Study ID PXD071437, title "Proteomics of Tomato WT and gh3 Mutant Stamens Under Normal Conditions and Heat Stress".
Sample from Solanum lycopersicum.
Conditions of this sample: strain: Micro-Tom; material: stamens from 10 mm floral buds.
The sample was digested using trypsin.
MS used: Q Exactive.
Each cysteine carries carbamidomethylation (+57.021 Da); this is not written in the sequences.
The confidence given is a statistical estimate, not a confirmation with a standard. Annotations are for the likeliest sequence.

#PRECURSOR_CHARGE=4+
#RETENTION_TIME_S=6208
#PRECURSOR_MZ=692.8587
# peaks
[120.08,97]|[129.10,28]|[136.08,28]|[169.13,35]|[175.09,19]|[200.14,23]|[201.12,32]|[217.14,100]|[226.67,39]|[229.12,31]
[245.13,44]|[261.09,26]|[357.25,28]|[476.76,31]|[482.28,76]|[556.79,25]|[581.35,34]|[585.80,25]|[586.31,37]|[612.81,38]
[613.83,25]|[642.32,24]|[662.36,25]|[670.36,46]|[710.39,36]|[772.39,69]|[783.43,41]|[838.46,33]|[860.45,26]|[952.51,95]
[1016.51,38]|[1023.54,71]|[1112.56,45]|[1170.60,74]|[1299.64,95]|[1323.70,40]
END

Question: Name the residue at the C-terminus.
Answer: Arginine [R].

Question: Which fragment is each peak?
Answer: y4 (482.28), y5 +V (581.35), y6 +E (710.39), y7 +Q (838.46), y8 +N (952.51), y8++ (476.76), y9 +A (1023.54), y10 +F (1170.60), y10++ (585.80), y11 +E (1299.64), y13++ +IM (772.39), b2 +KA (200.14), b6 (670.36), b7 +L (783.43), b10 +TNN (1112.56), b10++ (556.79), int LD-CO (201.12), int IM-CO (217.14), int LD (229.12), int IM (245.13), int ME (261.09), imm. F (120.08)

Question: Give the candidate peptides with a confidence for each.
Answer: {"KANLDQLTNNIIMEFANQEVGHLR": "99%"}

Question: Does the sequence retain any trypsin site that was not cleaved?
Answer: Missed cleavage count: 1; located after K1.